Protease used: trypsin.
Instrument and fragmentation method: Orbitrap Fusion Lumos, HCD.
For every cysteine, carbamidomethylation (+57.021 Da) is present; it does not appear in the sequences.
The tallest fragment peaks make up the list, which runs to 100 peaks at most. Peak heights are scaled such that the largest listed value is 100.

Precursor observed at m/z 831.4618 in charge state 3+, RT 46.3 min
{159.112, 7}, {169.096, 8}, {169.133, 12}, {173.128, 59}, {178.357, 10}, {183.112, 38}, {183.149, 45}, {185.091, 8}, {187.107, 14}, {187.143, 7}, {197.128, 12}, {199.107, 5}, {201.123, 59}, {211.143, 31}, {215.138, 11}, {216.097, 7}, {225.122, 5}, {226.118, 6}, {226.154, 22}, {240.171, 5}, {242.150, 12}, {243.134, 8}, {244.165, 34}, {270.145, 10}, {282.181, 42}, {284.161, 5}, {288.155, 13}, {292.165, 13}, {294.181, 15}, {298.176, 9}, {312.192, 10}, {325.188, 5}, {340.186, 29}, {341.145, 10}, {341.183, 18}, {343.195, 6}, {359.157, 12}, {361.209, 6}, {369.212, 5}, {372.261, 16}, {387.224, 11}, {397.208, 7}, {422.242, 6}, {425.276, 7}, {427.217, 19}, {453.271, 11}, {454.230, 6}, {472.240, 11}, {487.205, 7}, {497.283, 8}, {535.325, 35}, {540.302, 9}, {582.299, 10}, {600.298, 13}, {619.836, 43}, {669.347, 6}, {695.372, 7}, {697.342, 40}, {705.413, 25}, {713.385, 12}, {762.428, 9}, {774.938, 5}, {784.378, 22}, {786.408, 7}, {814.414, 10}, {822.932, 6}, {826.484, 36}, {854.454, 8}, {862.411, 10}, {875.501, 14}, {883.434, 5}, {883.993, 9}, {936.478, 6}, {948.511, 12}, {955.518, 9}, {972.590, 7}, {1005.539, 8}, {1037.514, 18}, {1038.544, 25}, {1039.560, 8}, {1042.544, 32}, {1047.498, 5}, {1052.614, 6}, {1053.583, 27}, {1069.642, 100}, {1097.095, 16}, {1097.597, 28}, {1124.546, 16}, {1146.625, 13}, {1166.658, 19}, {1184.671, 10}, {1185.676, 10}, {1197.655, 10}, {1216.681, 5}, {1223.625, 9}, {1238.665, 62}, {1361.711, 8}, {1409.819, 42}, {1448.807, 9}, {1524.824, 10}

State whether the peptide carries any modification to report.
None.

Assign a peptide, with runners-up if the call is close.
VTVSPIELEDPKDPPLNLYKPK, very high

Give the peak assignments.
1069.642 = y9, 173.128 = a2, 201.123 = b2, 1409.819 = y12, 282.181 = b3-H2O, 697.342 = internal-PIELED, 183.112 = b2-H2O, 535.325 = y4, 244.165 = y2, 340.186 = internal-PIE, 1097.597 = y19++ 13C, 1053.583 = y18++, 705.413 = y12++, 226.154 = y2-H2O, 1166.658 = y10-H2O, 427.217 = internal-SPIE, 341.183 = internal-DPK, 372.261 = y3, 1097.095 = y19++, 1146.625 = y20++, 288.155 = internal-TVS, 948.511 = y16++, 453.271 = internal-PIEL, 387.224 = b4, 1185.676 = y10 13C, 1184.671 = y10, 270.145 = internal-TVS-H2O, 298.176 = internal-SPI, 883.993 = y15++, 972.590 = y8, 487.205 = internal-ELED, 1052.614 = y9-NH3, 422.242 = internal-PPLN, 284.161 = internal-VSP, 325.188 = internal-PLN, 369.212 = b4-H2O

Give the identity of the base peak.
The ion y9 gives the peak at m/z 1069.642; it corresponds to the last 9 residues (PPLNLYKPK), charge 1+.

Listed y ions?
y2, y3, y4, y8, y9, y10, y12, y15, y16, y18, y19 and y20.

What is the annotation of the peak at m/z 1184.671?
m/z 1184.671 corresponds to y10, i.e. the last 10 residues (DPPLNLYKPK), charge 1+.

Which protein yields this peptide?
Ferredoxin--NADP reductase, root isozyme 2, chloroplastic (RFNR2, Q9S9P8), residues 76 to 97 (not unique: other genes encoding it, 2).